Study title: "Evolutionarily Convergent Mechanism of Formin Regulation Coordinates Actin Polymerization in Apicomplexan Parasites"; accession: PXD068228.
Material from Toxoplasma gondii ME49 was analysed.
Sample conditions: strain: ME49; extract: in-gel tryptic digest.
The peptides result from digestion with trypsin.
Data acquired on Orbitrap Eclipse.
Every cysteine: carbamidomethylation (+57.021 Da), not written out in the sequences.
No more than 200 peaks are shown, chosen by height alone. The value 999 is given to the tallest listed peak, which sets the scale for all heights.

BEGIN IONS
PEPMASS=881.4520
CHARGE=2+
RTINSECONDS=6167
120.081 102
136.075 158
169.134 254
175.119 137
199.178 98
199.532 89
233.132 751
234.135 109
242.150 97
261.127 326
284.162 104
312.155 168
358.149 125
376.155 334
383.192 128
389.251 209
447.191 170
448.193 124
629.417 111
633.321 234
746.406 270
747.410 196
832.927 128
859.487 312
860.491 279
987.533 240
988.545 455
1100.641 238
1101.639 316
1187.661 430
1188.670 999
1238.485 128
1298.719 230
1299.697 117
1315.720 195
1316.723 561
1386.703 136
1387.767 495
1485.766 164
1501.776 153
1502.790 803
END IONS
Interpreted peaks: y1 +R = 175.119, y3 +LT = 389.251, y5 +ED = 633.321, y6 +L = 746.406, y7 +L = 859.487, y9 +LQ = 1100.641, y10 +S = 1187.661, y11 +Q = 1315.720, y13 +DA = 1501.776, b2 +M(+15.99)I = 261.127, b3 +D = 376.155, b4 +A = 447.191, b3-CH4SO = 312.155, b4-CH4SO = 383.192, a2 = 233.132, internal LQ = 242.150, a2 M+1 = 234.135, y6 M+1 = 747.410, y7 M+1 = 860.491, y9 M+1 = 1101.639
Proposed sequence: M(+15.99)IDAQSLQLLEDLTR, 90%
Modifications: oxidation on M1 | Molecular formula: C74H128N20O27S | Bond coverage: 10 of 14 | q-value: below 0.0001 | Protein match: Guanylate-binding protein, N-terminal domain-containing protein (TGME49_304990, A0A125YQM6) | Order not shown by the fragments: M1-I2, L7-Q8, E11-D12, L13-T14